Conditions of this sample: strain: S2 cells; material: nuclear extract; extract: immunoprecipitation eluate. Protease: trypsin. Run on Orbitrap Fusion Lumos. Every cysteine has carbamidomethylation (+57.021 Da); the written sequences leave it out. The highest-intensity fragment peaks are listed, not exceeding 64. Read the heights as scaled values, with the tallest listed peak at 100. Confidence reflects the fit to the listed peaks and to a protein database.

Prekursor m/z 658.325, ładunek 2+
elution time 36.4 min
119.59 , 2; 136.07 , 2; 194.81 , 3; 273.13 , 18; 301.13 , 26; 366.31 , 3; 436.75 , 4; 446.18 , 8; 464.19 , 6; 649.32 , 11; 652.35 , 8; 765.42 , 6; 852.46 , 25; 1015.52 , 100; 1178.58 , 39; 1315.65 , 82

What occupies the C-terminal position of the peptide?
R = arginine.

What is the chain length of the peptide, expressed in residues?
Residue count: 10.

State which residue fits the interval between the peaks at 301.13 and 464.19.
The step is 163.06; tyrosine (Y) has residue mass 163.06 and matches it.

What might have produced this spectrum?
HYYSISINYR
Match confidence: secure

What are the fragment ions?
imm Y 136.07
a2 273.13
b2 301.13
b3-18 446.18
b3 464.19
prec-18(2+) 649.32
y5 652.35
y6 765.42
y7 852.46
y8 1015.52
y9 1178.58

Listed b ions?
b2 and b3.